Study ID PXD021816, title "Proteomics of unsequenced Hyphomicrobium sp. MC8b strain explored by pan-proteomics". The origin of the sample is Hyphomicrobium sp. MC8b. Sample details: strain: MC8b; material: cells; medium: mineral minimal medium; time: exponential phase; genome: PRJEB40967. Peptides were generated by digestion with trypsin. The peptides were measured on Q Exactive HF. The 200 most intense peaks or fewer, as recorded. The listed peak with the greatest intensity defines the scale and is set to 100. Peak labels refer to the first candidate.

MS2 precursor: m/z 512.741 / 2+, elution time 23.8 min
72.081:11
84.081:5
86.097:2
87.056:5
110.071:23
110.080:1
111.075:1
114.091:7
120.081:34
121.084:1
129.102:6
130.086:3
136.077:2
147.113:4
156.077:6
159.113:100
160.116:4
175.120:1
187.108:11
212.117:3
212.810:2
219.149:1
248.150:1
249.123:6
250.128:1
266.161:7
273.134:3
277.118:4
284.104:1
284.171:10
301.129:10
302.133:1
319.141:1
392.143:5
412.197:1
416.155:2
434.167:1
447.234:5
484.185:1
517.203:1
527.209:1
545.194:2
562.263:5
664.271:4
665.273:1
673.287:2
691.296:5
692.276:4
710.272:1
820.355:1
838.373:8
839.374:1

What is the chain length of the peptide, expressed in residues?
8 residues in total.

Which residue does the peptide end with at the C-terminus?
Lysine, written K.

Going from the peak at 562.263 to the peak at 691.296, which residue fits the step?
The difference is 129.033, which corresponds to glutamate (E), residue mass 129.043.

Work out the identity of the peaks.
147.113 is y(1) +K, 284.171 is y(2) +H, 447.234 is y(3) +Y, 562.263 is y(4) +D, 691.296 is y(5) +E, 838.373 is y(6) +F, 187.108 is b(2) +SV, 129.102 is y(1)-H2O, 130.086 is y(1)-NH3, 266.161 is y(2)-H2O, 673.287 is y(5)-H2O, 820.355 is y(6)-H2O, 159.113 is a(2), 249.123 is internal FE-CO, 273.134 is internal YH-CO, 277.118 is internal FE, 301.129 is internal YH, 392.143 is internal FED, 416.155 is internal DYH, 72.081 is immonium V, 84.081 is immonium K-NH3, 110.071 is immonium H, 120.081 is immonium F, 136.077 is immonium Y, 111.075 is immonium H isotope, 121.084 is immonium F isotope, 160.116 is a(2) isotope, 250.128 is internal FE-CO isotope, 302.133 is internal YH isotope, 839.374 is y(6) isotope

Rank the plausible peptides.
SVFEDYHK (prob. 0.99)

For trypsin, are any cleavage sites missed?
Missed sites: 0.